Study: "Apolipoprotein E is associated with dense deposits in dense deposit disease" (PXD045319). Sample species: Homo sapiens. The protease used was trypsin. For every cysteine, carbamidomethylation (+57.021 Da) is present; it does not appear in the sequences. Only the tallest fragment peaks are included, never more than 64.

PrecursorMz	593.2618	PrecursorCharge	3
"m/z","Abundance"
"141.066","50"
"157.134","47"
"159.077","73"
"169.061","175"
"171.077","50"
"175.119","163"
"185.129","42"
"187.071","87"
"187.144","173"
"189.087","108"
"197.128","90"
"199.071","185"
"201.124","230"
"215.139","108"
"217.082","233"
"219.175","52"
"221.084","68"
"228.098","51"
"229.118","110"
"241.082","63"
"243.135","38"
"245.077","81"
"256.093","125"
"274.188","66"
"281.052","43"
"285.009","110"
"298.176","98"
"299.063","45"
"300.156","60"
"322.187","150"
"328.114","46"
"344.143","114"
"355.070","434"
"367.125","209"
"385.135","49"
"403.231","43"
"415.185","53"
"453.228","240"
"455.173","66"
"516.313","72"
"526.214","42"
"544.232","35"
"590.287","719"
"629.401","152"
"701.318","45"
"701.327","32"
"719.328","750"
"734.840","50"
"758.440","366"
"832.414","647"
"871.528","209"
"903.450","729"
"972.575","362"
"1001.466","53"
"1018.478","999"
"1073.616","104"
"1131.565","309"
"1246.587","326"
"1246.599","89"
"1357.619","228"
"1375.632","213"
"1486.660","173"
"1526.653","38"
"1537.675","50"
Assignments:
| m/z | ion |
|---|---|
| 175.119 | y1 |
| 322.187 | y2 |
| 453.228 | y3 |
| 590.287 | y4 |
| 719.328 | y5 |
| 832.414 | y6 |
| 903.450 | y7 |
| 1018.478 | y8 |
| 1131.565 | y9 |
| 1246.587 | y10 |
| 1375.632 | y11 |
| 187.071 | b2 |
| 701.318 | y5-H2O |
| 1357.619 | y11-H2O |
| 1486.660 | y12-H2O |
| 169.061 | b2-H2O |
| 256.093 | b3-H2O |
| 385.135 | b4-H2O |
| 159.077 | a2 |
| 157.134 | int AL-CO |
| 185.129 | int AL |
| 189.087 | int SE-CO |
| 199.071 | int SE-H2O |
| 201.124 | int DL-CO |
| 217.082 | int SE |
| 229.118 | int DL |
| 243.135 | int LE |
| 245.077 | int ED |
| 300.156 | int LDA |
| 344.143 | int DLD |
| 415.185 | int DLDA |
Proposed peptide: EGSEEDLDALEHMFR, probability 99%
Elemental formula: C74H112N20O29S
Precursor mass error: +0.6 ppm
Explained intensity: 68%
Cleavages seen: 12 of 14
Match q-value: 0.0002
Organism: Homo sapiens
Neutral mass: 1776.764 Da
Looks chimeric with: LTTLELLEVR, 2+, precursor 593.86. Ions: b2 215.139, y2 274.188, y3 403.231, y4 516.313, y5 629.401, y6 758.440, y7 871.528, y8 972.575, y9 1073.616